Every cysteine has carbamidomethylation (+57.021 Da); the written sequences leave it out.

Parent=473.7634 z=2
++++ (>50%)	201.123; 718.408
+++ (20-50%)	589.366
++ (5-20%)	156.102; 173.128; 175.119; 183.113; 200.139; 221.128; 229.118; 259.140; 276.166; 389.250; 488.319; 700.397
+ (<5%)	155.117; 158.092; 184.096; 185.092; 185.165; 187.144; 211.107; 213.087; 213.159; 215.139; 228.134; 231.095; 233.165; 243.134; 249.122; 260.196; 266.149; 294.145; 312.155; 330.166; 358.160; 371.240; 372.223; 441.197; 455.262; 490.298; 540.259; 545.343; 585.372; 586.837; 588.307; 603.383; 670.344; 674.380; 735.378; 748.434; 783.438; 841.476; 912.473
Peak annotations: 175.119: y1 +R | 276.166: y2 +T | 389.250: y3 +L | 488.319: y4 +V | 589.366: y5 +T | 718.408: y6 +E | 229.118: b2 +DI | 358.160: b3 +E | 158.092: y1-NH3 | 259.140: y2-NH3 | 371.240: y3-H2O | 372.223: y3-NH3 | 700.397: y6-H2O | 211.107: b2-H2O | 441.197: b4-H2O | 201.123: a2 | 330.166: a3 | 185.165: internal-VL-CO | 187.144: internal-LT-CO | 213.087: internal-ET-H2O | 213.159: internal-VL | 215.139: internal-LT | 231.095: internal-ET | 243.134: internal-IE
Proposed sequence: DIETVLTR
P(correct): 99%
Other contenders: none found
Molecular formula: C40H71N11O15 | Calculated mass: 945.5131 Da | Share of listed intensity explained: 79% | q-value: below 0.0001

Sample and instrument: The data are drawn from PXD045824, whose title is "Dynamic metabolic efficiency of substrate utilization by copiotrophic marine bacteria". The study covers Alteromonas macleodii and Ruegeria pomeroyi DSS-3. Recorded for this sample: strain: DSS-3; material: cells; medium: acetate. The protein sample was treated with trypsin for digestion. For these measurements the instrument was Orbitrap Fusion.